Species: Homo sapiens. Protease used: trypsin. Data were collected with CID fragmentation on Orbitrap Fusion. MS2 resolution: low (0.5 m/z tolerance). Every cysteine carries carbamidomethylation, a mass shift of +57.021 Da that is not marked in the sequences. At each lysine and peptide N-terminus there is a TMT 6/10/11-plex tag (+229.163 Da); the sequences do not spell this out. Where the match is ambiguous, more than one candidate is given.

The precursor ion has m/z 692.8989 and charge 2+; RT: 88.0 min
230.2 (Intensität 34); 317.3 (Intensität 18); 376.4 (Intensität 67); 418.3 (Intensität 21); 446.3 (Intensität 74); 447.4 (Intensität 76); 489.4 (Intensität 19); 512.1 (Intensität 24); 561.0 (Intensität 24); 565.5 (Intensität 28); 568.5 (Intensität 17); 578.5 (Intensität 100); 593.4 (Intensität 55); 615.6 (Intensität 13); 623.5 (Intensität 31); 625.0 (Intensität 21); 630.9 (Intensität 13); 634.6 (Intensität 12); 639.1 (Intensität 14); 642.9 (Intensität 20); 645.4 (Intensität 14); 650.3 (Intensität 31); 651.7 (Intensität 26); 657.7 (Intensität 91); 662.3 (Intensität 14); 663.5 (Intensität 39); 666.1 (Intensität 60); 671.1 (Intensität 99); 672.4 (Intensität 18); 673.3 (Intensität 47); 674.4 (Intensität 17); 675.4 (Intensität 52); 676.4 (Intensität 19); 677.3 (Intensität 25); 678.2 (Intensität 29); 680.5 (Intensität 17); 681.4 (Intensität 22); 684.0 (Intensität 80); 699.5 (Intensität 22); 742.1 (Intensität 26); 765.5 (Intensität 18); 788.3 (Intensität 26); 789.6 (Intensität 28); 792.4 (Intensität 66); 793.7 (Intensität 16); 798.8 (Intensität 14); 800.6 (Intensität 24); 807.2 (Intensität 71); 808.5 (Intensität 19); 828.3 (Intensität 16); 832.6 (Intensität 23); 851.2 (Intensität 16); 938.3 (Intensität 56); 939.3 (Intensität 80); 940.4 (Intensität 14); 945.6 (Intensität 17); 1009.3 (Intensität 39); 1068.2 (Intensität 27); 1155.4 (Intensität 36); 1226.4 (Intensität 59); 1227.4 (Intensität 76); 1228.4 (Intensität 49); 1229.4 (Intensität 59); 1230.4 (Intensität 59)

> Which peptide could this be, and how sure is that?
1. SEFTLMAK 99%

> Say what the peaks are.
317.3: b1 | 376.4: y1 | 418.3: a2 | 446.3: b2 | 447.4: y2 | 565.5: a3 | 578.5: y3 | 593.4: b3 | 684.0: prec-H2O++ | 789.6: b5-H2O | 792.4: y5 | 939.3: y6 | 940.4: y6 isotope

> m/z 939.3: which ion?
You are looking at y6 at m/z 939.3, which corresponds to the last 6 residues (FTLMAK), charge 1+.